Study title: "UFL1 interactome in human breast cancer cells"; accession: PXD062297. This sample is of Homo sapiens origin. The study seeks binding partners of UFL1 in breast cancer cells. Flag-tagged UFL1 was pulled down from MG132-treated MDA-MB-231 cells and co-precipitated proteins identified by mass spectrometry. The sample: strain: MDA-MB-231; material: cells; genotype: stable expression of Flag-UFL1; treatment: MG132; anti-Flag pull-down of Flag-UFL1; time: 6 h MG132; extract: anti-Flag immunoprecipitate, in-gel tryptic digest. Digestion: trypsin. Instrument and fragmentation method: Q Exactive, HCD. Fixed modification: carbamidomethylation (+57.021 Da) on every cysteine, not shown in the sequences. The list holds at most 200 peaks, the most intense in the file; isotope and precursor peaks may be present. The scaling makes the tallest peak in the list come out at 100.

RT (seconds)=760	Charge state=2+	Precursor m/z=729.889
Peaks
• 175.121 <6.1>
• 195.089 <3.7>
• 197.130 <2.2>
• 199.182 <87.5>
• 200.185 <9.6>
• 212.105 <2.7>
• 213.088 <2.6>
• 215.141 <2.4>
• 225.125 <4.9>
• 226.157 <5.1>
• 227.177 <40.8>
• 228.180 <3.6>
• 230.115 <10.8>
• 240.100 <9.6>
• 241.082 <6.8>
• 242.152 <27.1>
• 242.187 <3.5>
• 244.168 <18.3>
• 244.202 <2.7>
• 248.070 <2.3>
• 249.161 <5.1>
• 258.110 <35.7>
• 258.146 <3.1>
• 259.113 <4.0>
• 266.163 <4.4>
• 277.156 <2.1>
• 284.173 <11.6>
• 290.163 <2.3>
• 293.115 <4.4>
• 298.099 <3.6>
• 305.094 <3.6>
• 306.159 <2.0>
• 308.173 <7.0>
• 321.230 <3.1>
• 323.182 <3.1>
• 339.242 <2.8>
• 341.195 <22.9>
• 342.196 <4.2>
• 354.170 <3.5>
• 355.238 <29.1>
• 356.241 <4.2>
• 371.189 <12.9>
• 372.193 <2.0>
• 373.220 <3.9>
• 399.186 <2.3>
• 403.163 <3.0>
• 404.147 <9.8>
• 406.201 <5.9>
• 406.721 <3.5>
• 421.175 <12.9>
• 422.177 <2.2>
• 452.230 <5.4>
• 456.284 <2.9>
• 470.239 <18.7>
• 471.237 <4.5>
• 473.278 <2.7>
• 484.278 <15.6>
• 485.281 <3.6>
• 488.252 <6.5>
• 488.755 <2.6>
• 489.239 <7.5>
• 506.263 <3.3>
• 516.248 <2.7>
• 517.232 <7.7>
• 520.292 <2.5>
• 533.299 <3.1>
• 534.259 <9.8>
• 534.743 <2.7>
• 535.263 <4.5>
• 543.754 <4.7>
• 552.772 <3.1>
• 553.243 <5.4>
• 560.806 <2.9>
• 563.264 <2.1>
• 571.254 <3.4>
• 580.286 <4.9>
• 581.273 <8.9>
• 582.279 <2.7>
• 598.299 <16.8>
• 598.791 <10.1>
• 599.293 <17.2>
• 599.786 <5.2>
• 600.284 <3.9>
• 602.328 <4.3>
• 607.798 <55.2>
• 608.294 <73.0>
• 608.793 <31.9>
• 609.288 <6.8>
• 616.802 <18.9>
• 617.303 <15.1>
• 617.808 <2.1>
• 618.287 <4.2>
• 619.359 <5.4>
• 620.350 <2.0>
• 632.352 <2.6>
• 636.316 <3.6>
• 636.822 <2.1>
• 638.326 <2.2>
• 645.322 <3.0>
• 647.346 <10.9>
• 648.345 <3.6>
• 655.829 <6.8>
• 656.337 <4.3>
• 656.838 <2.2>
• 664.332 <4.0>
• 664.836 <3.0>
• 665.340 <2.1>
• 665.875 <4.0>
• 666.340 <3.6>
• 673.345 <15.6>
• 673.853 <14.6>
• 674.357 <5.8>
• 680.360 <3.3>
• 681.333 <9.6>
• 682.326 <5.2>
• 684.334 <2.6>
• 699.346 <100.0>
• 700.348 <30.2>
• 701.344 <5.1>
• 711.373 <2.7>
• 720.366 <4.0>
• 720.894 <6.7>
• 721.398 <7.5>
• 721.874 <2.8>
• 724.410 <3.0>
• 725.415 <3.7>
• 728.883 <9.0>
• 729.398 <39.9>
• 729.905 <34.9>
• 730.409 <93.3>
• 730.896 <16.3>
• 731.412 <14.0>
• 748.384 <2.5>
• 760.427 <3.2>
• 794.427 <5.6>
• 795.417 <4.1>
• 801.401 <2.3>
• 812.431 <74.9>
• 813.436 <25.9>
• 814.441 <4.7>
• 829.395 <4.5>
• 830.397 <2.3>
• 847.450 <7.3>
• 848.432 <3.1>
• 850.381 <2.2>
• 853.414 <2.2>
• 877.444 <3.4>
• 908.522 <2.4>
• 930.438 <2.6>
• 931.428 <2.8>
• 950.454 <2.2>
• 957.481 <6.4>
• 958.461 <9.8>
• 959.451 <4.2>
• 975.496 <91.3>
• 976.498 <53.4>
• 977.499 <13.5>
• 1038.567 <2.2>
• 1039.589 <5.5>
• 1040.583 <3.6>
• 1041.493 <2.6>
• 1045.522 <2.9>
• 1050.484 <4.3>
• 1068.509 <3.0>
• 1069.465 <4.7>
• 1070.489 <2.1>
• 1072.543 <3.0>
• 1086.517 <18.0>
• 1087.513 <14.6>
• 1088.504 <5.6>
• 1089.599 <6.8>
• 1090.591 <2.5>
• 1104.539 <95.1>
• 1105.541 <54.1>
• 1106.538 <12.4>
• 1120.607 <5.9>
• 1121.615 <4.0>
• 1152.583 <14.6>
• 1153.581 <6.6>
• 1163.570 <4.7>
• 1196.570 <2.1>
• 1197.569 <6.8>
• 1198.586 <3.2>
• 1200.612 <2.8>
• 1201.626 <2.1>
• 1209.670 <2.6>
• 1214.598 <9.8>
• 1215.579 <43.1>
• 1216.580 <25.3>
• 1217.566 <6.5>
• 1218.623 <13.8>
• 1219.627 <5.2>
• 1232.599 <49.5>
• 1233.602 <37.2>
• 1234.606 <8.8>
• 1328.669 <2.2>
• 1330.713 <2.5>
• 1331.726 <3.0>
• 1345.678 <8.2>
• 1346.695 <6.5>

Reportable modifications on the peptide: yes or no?
No modification to report.

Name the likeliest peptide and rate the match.
ILQEYITQEGHK
Probability correct: 99%

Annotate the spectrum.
{"699.35": "y6", "1104.54": "y9", "975.50": "y8", "199.18": "a2", "812.43": "y7", "608.29": "y10-NH3²⁺", "607.80": "y10-H2O²⁺", "1105.54": "y9+i", "976.50": "y8+i", "1232.60": "y10", "1215.58": "y10-NH3", "227.18": "b2", "1233.60": "y10+i", "258.11": "QE internal", "608.79": "y10-NH3²⁺+i", "700.35": "y6+i", "355.24": "b3", "242.15": "LQ internal", "813.44": "y7+i", "1216.58": "y10-NH3+i", "341.20": "y3", "616.80": "y10²⁺", "470.24": "y4", "598.30": "y5", "673.35": "y11²⁺", "484.28": "b4", "617.30": "y10²⁺+i", "977.50": "y8+2i", "421.18": "QEY internal", "1106.54": "y9+2i", "284.17": "y2", "647.35": "b5", "230.12": "TQ internal", "958.46": "y8-NH3", "1214.60": "y10-H2O", "534.26": "LQEY internal", "681.33": "y6-H2O", "200.19": "a2+i", "240.10": "QE-H2O internal", "581.27": "y5-NH3", "1234.61": "y10+2i", "1345.68": "y11", "488.25": "y8²⁺", "957.48": "y8-H2O", "406.20": "EYI internal", "794.43": "y7-H2O", "452.23": "y4-H2O", "682.33": "y6-NH3", "249.16": "YI-CO internal", "580.29": "y5-H2O", "814.44": "y7+2i", "535.26": "LQEY internal+i", "266.16": "y2-H2O", "293.12": "EY internal", "356.24": "b3+i", "342.20": "y3+i", "259.11": "QE internal+i", "195.09": "GH internal", "228.18": "b2+i", "648.35": "b5+i", "485.28": "b4+i", "406.72": "y7²⁺", "506.26": "YITQ internal", "760.43": "b6", "552.77": "y9²⁺", "403.16": "QEY-H2O internal", "456.28": "a4", "582.28": "y5-NH3+i", "212.11": "TQ-H2O internal", "488.76": "y8²⁺+i", "215.14": "IT internal", "422.18": "QEY internal+i", "197.13": "IT-H2O internal", "1328.67": "y11-NH3", "277.16": "YI internal", "617.81": "y10²⁺+2i"}

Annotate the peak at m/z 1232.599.
The identity of the m/z 1232.599 peak is y10: the last 10 residues (QEYITQEGHK), charge 1+.